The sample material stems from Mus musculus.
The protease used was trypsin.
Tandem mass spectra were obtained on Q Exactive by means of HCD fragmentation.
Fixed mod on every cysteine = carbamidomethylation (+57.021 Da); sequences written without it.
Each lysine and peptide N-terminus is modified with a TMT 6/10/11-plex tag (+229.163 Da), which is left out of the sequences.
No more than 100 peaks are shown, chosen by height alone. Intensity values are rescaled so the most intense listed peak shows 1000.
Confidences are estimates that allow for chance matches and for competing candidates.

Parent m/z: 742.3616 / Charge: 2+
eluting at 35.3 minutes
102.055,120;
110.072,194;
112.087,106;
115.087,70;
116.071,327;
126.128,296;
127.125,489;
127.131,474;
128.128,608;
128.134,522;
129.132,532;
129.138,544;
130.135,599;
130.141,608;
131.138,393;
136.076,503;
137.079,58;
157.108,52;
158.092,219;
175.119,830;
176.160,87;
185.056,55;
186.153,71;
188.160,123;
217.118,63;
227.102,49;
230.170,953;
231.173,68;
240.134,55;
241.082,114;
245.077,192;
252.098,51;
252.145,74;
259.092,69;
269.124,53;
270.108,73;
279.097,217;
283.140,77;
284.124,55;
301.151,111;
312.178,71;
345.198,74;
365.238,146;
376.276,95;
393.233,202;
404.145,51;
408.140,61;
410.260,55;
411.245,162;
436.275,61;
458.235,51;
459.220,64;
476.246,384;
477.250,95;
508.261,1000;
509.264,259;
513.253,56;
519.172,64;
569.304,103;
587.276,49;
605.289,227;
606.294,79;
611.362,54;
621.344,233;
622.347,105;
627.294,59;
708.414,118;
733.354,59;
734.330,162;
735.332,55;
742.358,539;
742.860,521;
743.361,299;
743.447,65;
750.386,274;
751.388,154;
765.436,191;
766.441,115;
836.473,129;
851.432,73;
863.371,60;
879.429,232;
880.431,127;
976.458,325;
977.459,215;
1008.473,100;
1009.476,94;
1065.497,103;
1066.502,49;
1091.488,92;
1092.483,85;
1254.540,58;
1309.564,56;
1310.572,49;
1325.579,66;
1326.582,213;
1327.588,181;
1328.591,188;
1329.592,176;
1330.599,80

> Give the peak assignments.
ion	m/z
immonium E	102.055
immonium R-NH3	112.087
reporter	126.128
reporter	127.125
reporter	127.131
reporter	128.128
reporter	128.134
reporter	129.132
reporter	129.138
reporter	130.135
reporter	130.141
reporter	131.138
immonium Y	136.076
immonium Y iso1	137.079
y1-H2O	157.108
y1-NH3	158.092
y1	175.119
whole tag	230.170
whole tag iso1	231.173
int. EE-H2O	241.082
int. EE	259.092
y2-NH3	301.151
a1	365.238
b1	393.233
y4-H2O	458.235
y4-NH3	459.220
y4	476.246
y4 iso1	477.250
b2	508.261
b2 iso1	509.264
y5-H2O	587.276
y5	605.289
y5 iso1	606.294
b3	621.344
b3 iso1	622.347
prec-H2O²⁺	733.354
y6	734.330
y6 iso1	735.332
prec²⁺	742.358
prec²⁺ iso1	742.860
prec²⁺ iso2	743.361
b4	750.386
b4 iso1	751.388
a5	851.432
y7	863.371
b5	879.429
b5 iso1	880.431
y8	976.458
y8 iso1	977.459
b6	1008.473
b6 iso1	1009.476
b7	1065.497
b7 iso1	1066.502
y9	1091.488
y9 iso1	1092.483

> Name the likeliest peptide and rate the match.
YDIEEEGTE(me)R
Confidence in the match: fairly high
Close rivals: none in contention